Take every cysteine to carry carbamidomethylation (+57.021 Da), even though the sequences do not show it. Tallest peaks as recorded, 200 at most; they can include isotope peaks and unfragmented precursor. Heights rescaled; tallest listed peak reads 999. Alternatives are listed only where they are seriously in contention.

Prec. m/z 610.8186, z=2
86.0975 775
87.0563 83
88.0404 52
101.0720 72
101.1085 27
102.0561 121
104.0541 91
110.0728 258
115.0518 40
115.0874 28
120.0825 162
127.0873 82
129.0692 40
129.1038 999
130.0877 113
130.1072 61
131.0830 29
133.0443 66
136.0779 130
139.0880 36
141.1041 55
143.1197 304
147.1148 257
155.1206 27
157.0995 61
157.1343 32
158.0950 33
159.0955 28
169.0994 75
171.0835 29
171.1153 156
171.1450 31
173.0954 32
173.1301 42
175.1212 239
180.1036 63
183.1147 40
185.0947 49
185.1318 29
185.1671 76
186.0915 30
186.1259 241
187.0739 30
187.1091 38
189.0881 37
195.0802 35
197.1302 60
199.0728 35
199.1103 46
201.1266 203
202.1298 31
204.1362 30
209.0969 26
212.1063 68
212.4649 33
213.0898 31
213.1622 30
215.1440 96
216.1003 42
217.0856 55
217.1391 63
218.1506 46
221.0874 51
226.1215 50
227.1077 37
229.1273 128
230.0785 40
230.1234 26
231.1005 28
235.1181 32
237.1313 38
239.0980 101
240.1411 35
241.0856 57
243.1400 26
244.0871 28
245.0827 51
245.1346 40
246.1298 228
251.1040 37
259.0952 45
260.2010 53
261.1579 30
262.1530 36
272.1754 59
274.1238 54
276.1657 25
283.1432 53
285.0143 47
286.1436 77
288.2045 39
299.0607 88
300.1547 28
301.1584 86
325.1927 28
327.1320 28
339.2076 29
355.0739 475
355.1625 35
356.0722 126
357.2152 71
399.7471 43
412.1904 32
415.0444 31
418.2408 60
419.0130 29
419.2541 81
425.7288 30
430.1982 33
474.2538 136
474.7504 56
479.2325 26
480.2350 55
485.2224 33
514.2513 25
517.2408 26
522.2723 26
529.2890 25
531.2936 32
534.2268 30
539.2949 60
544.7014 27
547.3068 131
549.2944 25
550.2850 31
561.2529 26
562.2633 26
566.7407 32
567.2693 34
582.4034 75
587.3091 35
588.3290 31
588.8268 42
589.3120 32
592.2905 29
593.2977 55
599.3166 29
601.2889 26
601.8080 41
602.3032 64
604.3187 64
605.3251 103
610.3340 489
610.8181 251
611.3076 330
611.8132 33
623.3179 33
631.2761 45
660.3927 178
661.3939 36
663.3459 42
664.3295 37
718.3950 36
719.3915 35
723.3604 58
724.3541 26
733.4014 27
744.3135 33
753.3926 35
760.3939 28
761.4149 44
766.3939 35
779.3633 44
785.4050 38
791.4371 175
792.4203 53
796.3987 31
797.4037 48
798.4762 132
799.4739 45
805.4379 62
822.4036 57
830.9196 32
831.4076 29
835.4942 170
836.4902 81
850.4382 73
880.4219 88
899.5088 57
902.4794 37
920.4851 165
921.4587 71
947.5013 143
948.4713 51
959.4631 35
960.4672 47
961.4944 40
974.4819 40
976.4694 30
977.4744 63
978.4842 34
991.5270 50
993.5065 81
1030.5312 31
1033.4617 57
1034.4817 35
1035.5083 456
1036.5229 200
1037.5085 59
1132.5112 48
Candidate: GKDEMLQMIR (prob. 99%)
Mods: none
Monoisotopic mass: 1219.6053 Da
Error: +14.2 ppm
Intensity explained: 22%
Protein: SWI/SNF-related matrix-associated actin-dependent regulator of chromatin subfamily A member 5 (SMARCA5, O60264)
Residues: 646-655
Termini: one end was not made by the enzyme
Fragment annotation: imm. L/I (86.0975), y(8)+ (1035.5083), prec++ (610.8181), b(2)+ (186.1259), y(1)+ (175.1212), y(5)+ (660.3927), y(6)+ (791.4371), y(7)+ (920.4851), y(4)+ (547.3068), imm. E (102.0561), imm. M (104.0541), b(2)-NH3+ (169.0994), imm. Q (101.0720), prec-NH3++ (602.3032), b(3)-H2O+ (283.1432), imm. D (88.0404), prec-H2O++ (601.8080), y(2)+ (288.2045), y(5)+ iso1 (661.3939), y(1)-NH3+ (158.0950), b(4)+ (430.1982), b(4)-H2O+ (412.1904), imm. K (101.1085)

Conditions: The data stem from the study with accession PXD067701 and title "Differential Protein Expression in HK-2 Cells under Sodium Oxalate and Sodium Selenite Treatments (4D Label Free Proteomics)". The sample under study is from Homo sapiens. Sample details: strain: HK-2; material: cells; treatment: sodium oxalate. The peptides result from digestion with trypsin. Fragmentation by HCD; spectra measured on Q Exactive.